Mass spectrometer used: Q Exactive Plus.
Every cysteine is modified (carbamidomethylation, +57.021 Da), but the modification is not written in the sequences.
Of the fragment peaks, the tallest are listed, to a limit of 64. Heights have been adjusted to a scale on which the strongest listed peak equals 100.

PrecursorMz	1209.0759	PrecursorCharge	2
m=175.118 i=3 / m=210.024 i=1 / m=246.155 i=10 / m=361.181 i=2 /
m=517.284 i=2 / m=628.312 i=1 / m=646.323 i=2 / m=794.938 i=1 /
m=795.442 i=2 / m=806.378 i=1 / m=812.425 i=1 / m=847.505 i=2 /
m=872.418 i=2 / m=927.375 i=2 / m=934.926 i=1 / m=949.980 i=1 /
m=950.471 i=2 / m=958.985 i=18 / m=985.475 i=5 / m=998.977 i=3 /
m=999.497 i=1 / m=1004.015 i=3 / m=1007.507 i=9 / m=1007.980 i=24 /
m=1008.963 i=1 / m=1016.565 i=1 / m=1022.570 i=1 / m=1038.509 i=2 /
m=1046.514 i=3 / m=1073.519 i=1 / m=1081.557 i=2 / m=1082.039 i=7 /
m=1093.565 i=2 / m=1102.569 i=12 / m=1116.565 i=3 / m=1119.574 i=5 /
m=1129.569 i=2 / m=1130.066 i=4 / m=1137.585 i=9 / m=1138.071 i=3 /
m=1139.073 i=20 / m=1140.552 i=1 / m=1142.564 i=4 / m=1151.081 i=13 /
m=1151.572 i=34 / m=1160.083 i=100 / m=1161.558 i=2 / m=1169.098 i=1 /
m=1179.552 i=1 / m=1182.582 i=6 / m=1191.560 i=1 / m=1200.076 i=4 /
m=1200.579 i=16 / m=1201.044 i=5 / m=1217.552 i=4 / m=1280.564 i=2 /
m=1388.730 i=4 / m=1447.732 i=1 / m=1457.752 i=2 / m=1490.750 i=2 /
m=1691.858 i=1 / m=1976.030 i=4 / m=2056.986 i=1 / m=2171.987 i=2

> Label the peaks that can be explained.
175.118: y1 +R, 246.155: y2 +A, 361.181: y3 +D, 517.284: y4 +R, 646.323: y5 +E, 872.418: y7 +PE, 1280.564: y10 +NLT[+79.9663], 1151.572: y19++, 812.425: b7, 1022.570: b9 +PI, 1137.585: b10 +D, 2056.986: b17, 2171.987: b18 +D, 628.312: y5-H2O, 1182.582: y10-H3PO4, 1038.509: y18-H3PO4++, 1102.569: y19-H3PO4++, 1142.564: y19-H2O++, 1119.574: b10-H2O, 1447.732: b13-H3PO4, 1160.083: parent-H3PO4++, 1200.076: parent-H2O++, 1200.579: parent-NH3++

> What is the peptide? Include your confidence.
DKSPVREPIDNLT[+79.9663]PEERDAR 95%

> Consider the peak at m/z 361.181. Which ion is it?
The m/z 361.181 peak is y3, meaning the last 3 residues (DAR), charge 1+.